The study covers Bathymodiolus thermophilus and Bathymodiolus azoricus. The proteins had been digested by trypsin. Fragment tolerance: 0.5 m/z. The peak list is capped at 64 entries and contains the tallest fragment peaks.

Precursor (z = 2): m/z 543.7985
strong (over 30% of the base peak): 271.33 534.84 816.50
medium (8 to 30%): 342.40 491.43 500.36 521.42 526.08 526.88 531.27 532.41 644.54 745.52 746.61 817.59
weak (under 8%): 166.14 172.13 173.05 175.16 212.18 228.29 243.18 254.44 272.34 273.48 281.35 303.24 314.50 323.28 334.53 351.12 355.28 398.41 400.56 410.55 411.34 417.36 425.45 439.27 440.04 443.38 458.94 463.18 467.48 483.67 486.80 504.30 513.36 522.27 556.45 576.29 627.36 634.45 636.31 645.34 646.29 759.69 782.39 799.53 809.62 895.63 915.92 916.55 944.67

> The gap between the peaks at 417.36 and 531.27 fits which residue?
Measured gap 113.91 versus residue mass 114.04: a match to asparagine (N).

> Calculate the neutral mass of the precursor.
In daltons, 1085.582, from (m/z − 1.00728) × 2.

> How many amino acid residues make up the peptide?
The peptide has 10 residues.

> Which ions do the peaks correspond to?
175.16,y(1)
417.36,y(3)
531.27,y(4)
644.54,y(5)
745.52,y(6)
816.50,y(7)
271.33,b(3)
342.40,b(4)
443.38,b(5)
556.45,b(6)
513.36,y(4)-H2O
425.45,b(5)-H2O
895.63,b(9)-NH3
243.18,a(3)
534.84,precursor-H2O^2+
645.34,y(5) 13C
817.59,y(7) 13C

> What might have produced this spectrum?
NGVATLNELR
How sure: 0.99
Next best: none close

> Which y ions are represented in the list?
y1, y3, y4, y5, y6 and y7.

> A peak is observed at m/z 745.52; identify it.
At m/z 745.52: y(6), corresponding to the last 6 residues (TLNELR), charge 1+.

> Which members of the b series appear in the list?
b3, b4, b5 and b6.

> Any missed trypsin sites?
No site was missed.